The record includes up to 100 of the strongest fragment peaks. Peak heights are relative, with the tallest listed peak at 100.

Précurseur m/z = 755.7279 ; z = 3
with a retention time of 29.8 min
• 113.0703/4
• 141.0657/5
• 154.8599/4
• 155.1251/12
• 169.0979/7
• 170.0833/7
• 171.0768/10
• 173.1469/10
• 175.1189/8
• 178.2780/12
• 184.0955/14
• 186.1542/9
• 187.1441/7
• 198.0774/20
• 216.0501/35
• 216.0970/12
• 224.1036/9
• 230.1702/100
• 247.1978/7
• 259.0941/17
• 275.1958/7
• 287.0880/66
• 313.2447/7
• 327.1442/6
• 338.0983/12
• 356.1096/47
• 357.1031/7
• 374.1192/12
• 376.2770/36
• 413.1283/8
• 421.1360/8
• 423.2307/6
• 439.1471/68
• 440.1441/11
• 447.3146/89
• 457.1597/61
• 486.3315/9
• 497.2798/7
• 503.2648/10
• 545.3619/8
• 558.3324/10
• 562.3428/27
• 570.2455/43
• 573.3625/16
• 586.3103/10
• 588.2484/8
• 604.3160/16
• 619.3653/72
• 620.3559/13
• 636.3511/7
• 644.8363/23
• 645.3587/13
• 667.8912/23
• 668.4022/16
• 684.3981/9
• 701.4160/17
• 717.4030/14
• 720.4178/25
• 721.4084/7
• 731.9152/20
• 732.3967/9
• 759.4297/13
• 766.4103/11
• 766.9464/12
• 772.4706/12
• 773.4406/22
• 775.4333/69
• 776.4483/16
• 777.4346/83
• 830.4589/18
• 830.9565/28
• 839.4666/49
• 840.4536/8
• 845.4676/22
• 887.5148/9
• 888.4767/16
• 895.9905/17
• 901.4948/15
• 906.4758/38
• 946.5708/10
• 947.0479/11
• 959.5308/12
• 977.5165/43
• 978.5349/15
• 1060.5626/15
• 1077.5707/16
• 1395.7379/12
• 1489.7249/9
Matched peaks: 376.2770: y1 +K[TMT6plex], 447.3146: y2 +A, 562.3428: y3 +D, 619.3653: y4 +G, 720.4178: y5 +T, 777.4346: y6 +G, 906.4758: y7 +E, 977.5165: y8 +A, 503.2648: b3 +[TMT6plex]-DAS, 604.3160: b4 +T, 717.4030: b5 +L, 845.4676: b6 +Q, 1060.5626: b8 +SQ, 644.8363: b9 2+ +K[Succinyl], 759.4297: y6-H2O, 888.4767: y7-H2O, 586.3103: b4-H2O, 216.0970: GTG internal, 230.1702: cleaved tag
Likeliest peptide: [TMT6plex]-DASTLQSQK[Succinyl]AEGTGDAK[TMT6plex] - high, 90%
Formula: C88[13C]8H159N23[15N]2O37
Theoretical neutral mass: 2264.1538 Da
Precursor mass error: +3.6 ppm
Taxon: Homo sapiens
Stretches of unproven order: D1-S3, S7-Q8

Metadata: Species listed for the study: Homo sapiens and Rattus norvegicus. The enzyme used for digestion was Arg-C. Data were collected with HCD fragmentation on Orbitrap Fusion Lumos.